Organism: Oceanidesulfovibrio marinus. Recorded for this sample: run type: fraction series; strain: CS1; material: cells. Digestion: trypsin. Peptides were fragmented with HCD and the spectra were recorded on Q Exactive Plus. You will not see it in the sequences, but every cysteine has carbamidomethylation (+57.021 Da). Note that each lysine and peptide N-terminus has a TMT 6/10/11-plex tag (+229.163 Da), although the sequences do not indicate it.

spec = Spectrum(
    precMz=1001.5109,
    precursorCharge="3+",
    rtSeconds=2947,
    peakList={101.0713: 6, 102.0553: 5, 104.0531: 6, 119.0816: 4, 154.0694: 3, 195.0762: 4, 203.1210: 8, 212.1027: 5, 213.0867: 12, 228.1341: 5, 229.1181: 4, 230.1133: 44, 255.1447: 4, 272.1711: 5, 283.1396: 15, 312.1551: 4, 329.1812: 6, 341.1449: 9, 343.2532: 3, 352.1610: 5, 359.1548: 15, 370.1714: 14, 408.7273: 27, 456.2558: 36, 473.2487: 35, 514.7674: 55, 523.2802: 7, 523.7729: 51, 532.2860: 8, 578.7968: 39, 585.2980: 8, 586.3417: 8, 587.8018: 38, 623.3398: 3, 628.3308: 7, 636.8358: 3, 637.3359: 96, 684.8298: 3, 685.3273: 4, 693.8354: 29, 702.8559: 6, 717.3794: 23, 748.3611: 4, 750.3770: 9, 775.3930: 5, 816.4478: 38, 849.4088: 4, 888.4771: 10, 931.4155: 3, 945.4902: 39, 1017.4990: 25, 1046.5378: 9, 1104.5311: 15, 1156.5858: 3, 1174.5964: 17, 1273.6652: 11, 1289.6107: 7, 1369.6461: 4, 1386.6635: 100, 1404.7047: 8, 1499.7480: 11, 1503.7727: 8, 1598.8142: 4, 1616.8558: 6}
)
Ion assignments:
ion	m/z
imm. Q	101.0713
imm. E	102.0553
imm. M	104.0531
internal TQ-H2O	212.1027
internal QV	228.1341
internal VE	229.1181
internal TQ	230.1133
y2-NH3+	255.1447
y2+	272.1711
internal PGQ	283.1396
internal TQV	329.1812
internal ETQ-H2O	341.1449
b1+	343.2532
internal ETQ	359.1548
internal PGQS	370.1714
y4+	456.2558
y5+	585.2980
b4+	586.3417
y13-H2O++	684.8298
y13-NH3++	685.3273
y13++	693.8354
b5+	717.3794
y6+	748.3611
y14++	750.3770
b6+	816.4478
y7+	849.4088
b7+	945.4902
y9+	1017.4990
b8+	1046.5378
y10+	1104.5311
b9-H2O+	1156.5858
b9+	1174.5964
b10+	1273.6652
y12+	1289.6107
y13-NH3+	1369.6461
y13+	1386.6635
b11+	1404.7047
y14+	1499.7480
b12+	1503.7727
y15+	1598.8142
b13+	1616.8558
Candidate: IAGDMVETQVMVLPGQSPATYEPSPR
Certainty: 99%
Elemental formula: C128[13C]4H213N32[15N]O42S2 | Cleavages seen: 19 of 25 | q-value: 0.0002